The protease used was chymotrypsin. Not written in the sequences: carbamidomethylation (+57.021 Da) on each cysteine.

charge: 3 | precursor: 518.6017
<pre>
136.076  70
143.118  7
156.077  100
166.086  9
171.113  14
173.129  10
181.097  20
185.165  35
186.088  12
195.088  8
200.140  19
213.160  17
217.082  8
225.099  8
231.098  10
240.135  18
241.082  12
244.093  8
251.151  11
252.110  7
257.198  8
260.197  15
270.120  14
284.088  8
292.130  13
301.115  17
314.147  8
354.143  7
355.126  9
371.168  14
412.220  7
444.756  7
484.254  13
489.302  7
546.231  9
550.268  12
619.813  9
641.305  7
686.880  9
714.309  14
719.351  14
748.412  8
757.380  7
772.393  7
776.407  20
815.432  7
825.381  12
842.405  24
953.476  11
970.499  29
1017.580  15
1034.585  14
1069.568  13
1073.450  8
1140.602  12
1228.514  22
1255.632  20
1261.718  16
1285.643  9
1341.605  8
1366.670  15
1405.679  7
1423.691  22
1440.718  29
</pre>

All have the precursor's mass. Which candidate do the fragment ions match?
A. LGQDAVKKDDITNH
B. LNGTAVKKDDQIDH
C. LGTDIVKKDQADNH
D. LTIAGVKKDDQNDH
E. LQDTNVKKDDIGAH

The answer is A. Matched b and y ion counts: 13 for A, 2 for B, 4 for C, 2 for D and 2 for E.

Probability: 99%
Interpreted peaks: 143.118: a2 | 156.077: y1 | 171.113: b2 | 186.088: y3^2 | 244.093: int. QD | 252.110: y2-18 | 257.198: int. KK | 270.120: y2 | 301.115: int. GQD | 354.143: y3-17 | 371.168: y3 | 484.254: y4 | 619.813: y11-17^2 | 714.309: y6 | 825.381: y7-17 | 842.405: y7 | 953.476: y8-17 | 970.499: y8 | 1069.568: y9 | 1140.602: y10 | 1255.632: y11 | 1366.670: y12-17 | 1423.691: y13-17 | 1440.718: y13